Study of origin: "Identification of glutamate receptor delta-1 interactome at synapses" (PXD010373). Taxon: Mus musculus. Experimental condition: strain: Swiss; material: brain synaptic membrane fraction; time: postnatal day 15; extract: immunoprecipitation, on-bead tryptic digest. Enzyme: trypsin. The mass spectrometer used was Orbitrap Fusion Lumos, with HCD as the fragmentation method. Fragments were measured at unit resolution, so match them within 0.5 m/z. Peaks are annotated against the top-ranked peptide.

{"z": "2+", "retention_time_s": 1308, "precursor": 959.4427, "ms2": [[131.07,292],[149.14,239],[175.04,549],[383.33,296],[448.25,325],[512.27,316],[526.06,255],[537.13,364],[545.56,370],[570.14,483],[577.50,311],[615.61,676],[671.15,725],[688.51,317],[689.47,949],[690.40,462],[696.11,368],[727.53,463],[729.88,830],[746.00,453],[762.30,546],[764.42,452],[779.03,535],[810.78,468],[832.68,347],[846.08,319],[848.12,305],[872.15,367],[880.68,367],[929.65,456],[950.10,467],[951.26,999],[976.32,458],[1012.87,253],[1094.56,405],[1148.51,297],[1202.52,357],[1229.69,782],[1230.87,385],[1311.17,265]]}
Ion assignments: 729.88: y13 2+; 1229.69: y11; 671.15: b7-H2O; 615.61: y11 2+; 175.04: y1; 762.30: y6; 950.10: precursor-H2O 2+; 976.32: y8; 746.00: b8; 1230.87: y11 13C; 880.68: y16 2+; 131.07: a2
Putative IDs:
- SAGEDNDGPVLTDEQKSR | strong, 90%
Molecular formula: C76H124N24O34
Precursor mass error: -0.2 ppm
Bonds covered: 7 of 17
Protein match: ADP-ribosylation factor-like protein 6-interacting protein 4 (Arl6ip4, Q9JM93)
Location: 140-157
Taxon: Mus musculus
Order not fixed by the main ion series: S1-A2, G3-D5, N6-D7, P9-V10, L11-T12, D13-S17